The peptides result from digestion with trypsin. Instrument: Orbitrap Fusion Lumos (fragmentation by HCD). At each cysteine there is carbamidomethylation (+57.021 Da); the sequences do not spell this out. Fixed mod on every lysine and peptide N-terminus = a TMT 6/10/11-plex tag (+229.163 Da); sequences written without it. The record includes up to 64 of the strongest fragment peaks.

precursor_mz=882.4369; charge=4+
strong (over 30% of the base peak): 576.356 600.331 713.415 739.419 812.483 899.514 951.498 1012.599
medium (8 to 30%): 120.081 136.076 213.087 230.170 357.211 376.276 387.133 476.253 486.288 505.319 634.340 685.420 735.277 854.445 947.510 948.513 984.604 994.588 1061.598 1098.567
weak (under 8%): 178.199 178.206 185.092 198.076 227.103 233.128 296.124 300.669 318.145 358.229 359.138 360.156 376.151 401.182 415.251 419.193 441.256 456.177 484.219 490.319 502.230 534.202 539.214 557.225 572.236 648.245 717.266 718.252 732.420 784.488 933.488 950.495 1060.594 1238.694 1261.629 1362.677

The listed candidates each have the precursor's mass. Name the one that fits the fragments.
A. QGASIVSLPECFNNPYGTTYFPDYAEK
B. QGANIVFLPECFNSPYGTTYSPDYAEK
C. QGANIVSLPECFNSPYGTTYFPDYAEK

Answer: C
The matched b and y ions number 13 for A, 13 for B and 19 for C.

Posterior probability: 99%
Assigned peaks:
120.08  immonium F
136.08  immonium Y
185.09  internal-SP
213.09  internal-PD
227.10  internal-PE
230.17  intact tag
318.15  internal-PYG
358.23  b1
360.16  internal-FPD
376.15  internal-PDY
376.28  y1
387.13  internal-PEC
415.25  b2
419.19  internal-PYGT
476.25  y6++
486.29  b3
505.32  y2
534.20  internal-PECF
576.36  y3
600.33  b4
648.25  internal-PECFN
685.42  a5
713.42  b5
735.28  internal-PECFNS
739.42  y4
784.49  a6
812.48  b6
854.45  y5
899.51  b7
933.49  y6-H2O
951.50  y6
984.60  a8
994.59  b8-H2O
1012.60  b8
1098.57  y7
1238.69  b10
1261.63  y8
1362.68  y9